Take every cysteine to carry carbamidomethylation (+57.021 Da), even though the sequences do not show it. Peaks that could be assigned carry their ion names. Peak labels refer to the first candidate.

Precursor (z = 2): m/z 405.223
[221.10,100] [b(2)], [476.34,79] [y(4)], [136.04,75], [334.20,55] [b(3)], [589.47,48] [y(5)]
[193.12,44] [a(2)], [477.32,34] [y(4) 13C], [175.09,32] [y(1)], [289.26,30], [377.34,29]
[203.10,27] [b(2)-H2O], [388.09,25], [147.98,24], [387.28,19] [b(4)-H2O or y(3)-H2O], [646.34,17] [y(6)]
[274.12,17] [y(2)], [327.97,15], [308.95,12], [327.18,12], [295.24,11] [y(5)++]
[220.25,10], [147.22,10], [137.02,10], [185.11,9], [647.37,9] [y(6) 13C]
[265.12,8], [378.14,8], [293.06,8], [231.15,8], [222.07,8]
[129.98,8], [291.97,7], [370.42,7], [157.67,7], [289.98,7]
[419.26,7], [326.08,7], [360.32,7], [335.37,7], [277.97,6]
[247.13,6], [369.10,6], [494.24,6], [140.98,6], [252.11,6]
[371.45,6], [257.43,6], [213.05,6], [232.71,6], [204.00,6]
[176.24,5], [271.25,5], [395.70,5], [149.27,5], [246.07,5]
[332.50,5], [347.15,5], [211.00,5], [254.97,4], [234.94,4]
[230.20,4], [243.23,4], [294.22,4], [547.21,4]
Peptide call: YGLAMVR
Confidence in the match: 99%
Modified residues: none
Molecular formula: C36H60N10O9S
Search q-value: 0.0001
Neutral mass: 808.431 Da
Residues the ladder does not order: A4-M5

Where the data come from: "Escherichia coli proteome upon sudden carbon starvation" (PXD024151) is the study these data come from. The analysed material came from Escherichia coli. The sample: material: cells. Cleaved with trypsin. MS instrument: LTQ Orbitrap Elite | fragmentation: CID. Fragment tolerance: 0.5 m/z.